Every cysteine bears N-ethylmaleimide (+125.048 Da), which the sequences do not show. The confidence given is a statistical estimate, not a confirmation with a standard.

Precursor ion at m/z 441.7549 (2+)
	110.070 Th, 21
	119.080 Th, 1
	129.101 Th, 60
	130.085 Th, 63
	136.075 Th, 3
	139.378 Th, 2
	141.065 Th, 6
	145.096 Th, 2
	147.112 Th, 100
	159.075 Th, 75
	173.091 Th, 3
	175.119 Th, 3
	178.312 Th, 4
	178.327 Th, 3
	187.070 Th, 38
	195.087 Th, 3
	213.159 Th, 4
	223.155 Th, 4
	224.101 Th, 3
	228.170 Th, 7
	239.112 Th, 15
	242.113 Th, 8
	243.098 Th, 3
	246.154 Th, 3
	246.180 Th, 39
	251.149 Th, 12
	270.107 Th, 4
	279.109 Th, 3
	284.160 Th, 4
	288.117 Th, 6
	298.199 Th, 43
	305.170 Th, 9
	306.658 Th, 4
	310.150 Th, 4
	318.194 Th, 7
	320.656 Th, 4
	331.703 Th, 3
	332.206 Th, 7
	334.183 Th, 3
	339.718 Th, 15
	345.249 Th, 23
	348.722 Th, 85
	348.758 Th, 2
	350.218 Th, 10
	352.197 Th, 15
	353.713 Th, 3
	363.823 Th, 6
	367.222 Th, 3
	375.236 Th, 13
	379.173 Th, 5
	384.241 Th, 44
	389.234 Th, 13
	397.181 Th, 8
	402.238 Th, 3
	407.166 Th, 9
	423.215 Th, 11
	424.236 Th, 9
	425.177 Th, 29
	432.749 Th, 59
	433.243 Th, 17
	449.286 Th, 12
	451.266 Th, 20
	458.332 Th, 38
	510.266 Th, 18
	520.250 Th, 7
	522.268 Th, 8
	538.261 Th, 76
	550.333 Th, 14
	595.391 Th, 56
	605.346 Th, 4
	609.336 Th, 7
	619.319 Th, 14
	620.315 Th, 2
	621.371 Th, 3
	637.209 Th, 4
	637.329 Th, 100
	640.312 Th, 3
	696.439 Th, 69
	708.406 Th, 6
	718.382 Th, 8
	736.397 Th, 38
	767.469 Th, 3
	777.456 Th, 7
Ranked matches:
1. DATHLVVK (0.99)
PTMs: none
Formula: C39H67N11O12
Precursor mass error: -2.1 ppm
Intensity explained: 88%
Matched peaks: y1 (147.11), y2 (246.18), y3 (345.25), y4 (458.33), y5 (595.39), y5^2 (298.20), y6 (696.44), y6^2 (348.72), y7 (767.47), y7^2 (384.24), b2 (187.07), b3 (288.12), b4 (425.18), b5 (538.26), b6 (637.33), b7 (736.40), y1-H2O (129.10), y1-NH3 (130.09), y2-H2O (228.17), y6-H2O^2 (339.72), y7-H2O^2 (375.24), b3-H2O (270.11), b4-H2O (407.17), b5-H2O (520.25), b6-H2O (619.32), b7-H2O (718.38), a2 (159.08), a4 (397.18), a5 (510.27), a6 (609.34), a7 (708.41), parent-H2O^2 (432.75), parent-NH3^2 (433.24), int. AT-CO (145.10), int. AT (173.09), int. LV (213.16), int. HL-CO (223.16), int. TH (239.11), int. HL (251.15), int. ATH (310.15), int. THL-H2O (334.18), int. HLV (350.22), int. THL (352.20), int. HLVV (449.29), int. THLV (451.27), immonium H (110.07)

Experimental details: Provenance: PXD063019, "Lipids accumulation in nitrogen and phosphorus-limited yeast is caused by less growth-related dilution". The study covers Yarrowia lipolytica and Rhodotorula toruloides. Conditions of this sample: strain: IFO0880; material: cells; method: label-free data-dependent acquisition, Orbitrap Fusion Lumos. Enzymatic digestion was performed using trypsin. Method used for fragmentation: HCD.